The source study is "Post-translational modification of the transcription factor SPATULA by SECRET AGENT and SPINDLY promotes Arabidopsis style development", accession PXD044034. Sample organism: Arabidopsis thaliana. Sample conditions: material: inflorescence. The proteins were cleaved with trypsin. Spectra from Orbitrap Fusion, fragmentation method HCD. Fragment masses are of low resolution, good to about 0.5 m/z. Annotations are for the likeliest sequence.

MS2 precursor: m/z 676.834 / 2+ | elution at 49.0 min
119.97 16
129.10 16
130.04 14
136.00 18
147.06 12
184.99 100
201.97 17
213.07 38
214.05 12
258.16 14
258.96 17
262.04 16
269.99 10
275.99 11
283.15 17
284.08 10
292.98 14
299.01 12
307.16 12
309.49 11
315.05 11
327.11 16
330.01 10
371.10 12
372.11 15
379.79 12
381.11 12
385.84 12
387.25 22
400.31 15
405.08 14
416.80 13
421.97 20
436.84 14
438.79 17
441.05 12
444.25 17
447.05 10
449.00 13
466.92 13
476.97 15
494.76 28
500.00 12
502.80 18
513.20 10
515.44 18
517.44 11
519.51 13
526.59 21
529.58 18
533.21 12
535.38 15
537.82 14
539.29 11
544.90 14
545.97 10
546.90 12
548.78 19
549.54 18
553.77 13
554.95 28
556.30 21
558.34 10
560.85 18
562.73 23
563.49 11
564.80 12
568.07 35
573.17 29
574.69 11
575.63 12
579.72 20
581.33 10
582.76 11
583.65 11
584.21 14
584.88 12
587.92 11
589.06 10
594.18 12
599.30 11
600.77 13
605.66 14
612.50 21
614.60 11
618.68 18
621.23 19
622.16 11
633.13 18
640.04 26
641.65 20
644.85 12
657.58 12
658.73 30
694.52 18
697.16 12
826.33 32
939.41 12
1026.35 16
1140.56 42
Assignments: 129.10 -> y_1-18, 136.00 -> Imm-Y, 147.06 -> y_1, 184.99 -> a_2, 213.07 -> b_2, 275.99 -> y_2, 327.11 -> b_3, 405.08 -> y_3, 568.07 -> y_4, 697.16 -> y_5, 826.33 -> y_6, 939.41 -> y_7, 1026.35 -> y_8, 1140.56 -> y_9
ID: IVNSLEEYEEK (confidence 0.99)
Mods: none
Chemical formula: C59H93N13O23
Backbone bonds with an ion: 9 of 10
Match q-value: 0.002